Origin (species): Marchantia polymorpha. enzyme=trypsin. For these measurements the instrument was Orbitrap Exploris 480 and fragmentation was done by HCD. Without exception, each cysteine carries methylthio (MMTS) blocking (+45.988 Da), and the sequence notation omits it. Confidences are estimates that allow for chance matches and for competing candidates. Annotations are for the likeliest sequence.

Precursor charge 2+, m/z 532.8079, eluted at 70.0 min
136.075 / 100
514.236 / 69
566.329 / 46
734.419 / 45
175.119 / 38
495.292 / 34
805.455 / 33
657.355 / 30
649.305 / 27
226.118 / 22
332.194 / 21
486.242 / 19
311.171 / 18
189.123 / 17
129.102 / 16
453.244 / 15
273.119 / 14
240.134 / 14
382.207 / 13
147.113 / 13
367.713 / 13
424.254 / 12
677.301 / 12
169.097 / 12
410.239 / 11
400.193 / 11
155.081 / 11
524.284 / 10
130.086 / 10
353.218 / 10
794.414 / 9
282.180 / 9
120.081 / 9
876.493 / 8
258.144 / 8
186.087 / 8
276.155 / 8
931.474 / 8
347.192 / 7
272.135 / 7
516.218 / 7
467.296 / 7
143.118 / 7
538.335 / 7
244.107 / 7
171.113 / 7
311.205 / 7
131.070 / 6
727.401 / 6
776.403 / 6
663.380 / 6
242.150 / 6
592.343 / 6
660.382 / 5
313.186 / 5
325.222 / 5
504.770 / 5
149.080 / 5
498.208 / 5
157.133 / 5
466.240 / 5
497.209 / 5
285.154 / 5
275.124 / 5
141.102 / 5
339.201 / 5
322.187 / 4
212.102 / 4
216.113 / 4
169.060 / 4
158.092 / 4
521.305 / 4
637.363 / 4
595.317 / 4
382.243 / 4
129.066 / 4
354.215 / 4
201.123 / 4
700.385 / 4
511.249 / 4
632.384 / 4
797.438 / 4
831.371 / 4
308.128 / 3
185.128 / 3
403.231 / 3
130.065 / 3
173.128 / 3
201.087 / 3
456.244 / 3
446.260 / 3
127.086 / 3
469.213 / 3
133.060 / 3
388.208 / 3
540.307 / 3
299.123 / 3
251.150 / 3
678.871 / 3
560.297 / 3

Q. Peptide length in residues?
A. The peptide is 13 residues long.

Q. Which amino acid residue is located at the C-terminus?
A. Alanine [A].

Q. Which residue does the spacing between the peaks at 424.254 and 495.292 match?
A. The match is alanine (A): gap 71.038, residue mass 71.037.

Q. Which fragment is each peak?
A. 189.123 [y2] | 169.097 [b2] | 240.134 [b3] | 353.218 [b4] | 424.254 [b5] | 495.292 [b6] | 566.329 [b7] | 663.380 [b8] | 734.419 [b9] | 805.455 [b10] | 876.493 [b11] | 171.113 [y2-H2O] | 242.150 [y3-H2O] | 313.186 [y4-H2O] | 141.102 [a2] | 325.222 [a4] | 467.296 [a6] | 538.335 [a7] | 282.180 [internal PAI] | 311.171 [internal AAAP] | 410.239 [internal PAAAV]

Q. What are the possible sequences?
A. APAIAAAPAAAVA (98%)

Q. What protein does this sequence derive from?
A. Dihydrolipoamide acetyltransferase component of pyruvate dehydrogenase complex (AXG93_2190s1000, A0A176WGC8), residues 255 to 267; number of other genes with the same peptide: 1.

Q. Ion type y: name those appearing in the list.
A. y2.